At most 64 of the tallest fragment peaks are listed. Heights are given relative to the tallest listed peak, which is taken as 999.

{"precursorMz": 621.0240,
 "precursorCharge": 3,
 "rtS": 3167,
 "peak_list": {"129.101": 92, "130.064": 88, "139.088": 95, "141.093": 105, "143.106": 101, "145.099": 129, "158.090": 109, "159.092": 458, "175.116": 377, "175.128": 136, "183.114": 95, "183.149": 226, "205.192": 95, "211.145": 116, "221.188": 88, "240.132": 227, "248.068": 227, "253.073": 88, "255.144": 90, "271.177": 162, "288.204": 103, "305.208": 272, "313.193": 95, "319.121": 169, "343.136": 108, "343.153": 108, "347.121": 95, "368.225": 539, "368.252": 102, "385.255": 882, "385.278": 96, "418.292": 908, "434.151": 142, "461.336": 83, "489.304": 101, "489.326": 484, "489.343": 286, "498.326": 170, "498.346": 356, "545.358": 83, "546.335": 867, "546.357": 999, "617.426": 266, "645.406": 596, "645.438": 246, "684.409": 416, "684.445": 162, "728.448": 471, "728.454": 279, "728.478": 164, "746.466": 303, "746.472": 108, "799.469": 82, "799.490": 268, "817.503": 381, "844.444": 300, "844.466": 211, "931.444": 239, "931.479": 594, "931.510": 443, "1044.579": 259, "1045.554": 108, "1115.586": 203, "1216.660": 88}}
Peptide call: [+304.2054]-LAGVTALSC[+57.0215]WLPLR - 0.99
Modified residues: an iTRAQ 8-plex tag on the N-terminus and carbamidomethylation on C9 | Formula: C78[13C]7H141N22[15N]O21S | Theoretical neutral mass: 1860.0598 Da | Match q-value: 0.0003 | Protein match: Acyl-protein thioesterase 1 (PCBP3, A0ABI7Y4P1) | Protein's organism: Felis catus | Measured neutral mass: 1860.050 Da
Marked peaks: y1-NH3 (158.090), imm(W) (159.092), y1 (175.116), internal LP-CO (183.149), internal LP (211.145), internal SC[+57.0215] (248.068), y2-NH3 (271.177), y2 (288.204), y3-NH3 (368.225), y3 (385.255), b1 (418.292), internal SC[+57.0215]W (434.151), a2 (461.336), b2 (489.326), y4 (498.346), b3 (546.357), y5 (684.409), b5-H2O (728.454), b5 (746.472), b6-H2O (799.490), b6 (817.503), y6 (844.444), y7 (931.479), y8 (1044.579), y9 (1115.586), y10 (1216.660)

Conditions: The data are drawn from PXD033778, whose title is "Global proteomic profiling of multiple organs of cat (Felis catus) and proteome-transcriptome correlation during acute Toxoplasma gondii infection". organism=Felis catus. Conditions of this sample: time: 7 days post-infection. enzyme=trypsin. Spectrometer: TripleTOF 5600.